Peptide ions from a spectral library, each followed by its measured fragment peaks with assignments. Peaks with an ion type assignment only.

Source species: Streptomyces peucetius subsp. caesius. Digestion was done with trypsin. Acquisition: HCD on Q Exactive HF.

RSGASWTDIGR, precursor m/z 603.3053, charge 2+
86.097 ... 28.5% (immonium L/I)
112.087 ... 12.4% (immonium R-NH3)
157.109 ... 10.7% (y1-H2O)
158.092 ... 15.6% (y1-NH3)
159.092 ... 7.0% (immonium W)
175.120 ... 43.5% (y1)
215.114 ... 10.9% (y2-NH3)
232.140 ... 6.2% (y2)
345.224 ... 100.0% (y3)
387.186 ... 7.4% (int TDIG)
594.296 ... 13.4% (p-H2O^2+)
594.794 ... 31.1% (p-NH3^2+)
844.354 ... 19.9% (b8-NH3)
861.385 ... 77.4% (b8)
962.469 ... 6.3% (y9)
1049.502 ... 19.7% (y10)
ID confidence: confident

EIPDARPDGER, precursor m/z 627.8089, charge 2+
112.087 ... 3.7% (immonium R-NH3)
158.093 ... 4.3% (y1-NH3)
175.119 ... 39.6% (y1)
213.088 ... 8.4% (int PD)
215.139 ... 35.4% (a2)
225.125 ... 2.7% (b2-H2O)
243.134 ... 3.2% (b2)
284.124 ... 2.7% (int PDA)
287.136 ... 2.3% (y5^2+)
361.183 ... 42.5% (y3)
400.705 ... 100.0% (y7^2+)
440.223 ... 15.8% (int PDAR)
458.218 ... 3.1% (y8^2+)
459.188 ... 2.6% (y4-NH3)
498.232 ... 14.5% (y9-NH3^2+)
506.743 ... 17.3% (y9^2+)
554.771 ... 2.0% (y10-NH3^2+)
563.286 ... 23.3% (y10^2+)
573.262 ... 18.2% (y5)
618.802 ... 20.7% (p-H2O^2+)
652.308 ... 2.7% (int PDARPD)
682.358 ... 3.4% (b6)
783.377 ... 4.7% (y7-NH3)
876.417 ... 4.8% (b8-H2O)
894.433 ... 19.0% (b8)
994.476 ... 2.6% (y9-H2O)
995.456 ... 11.5% (y9-NH3)
1080.492 ... 5.4% (b10)
ID confidence: confident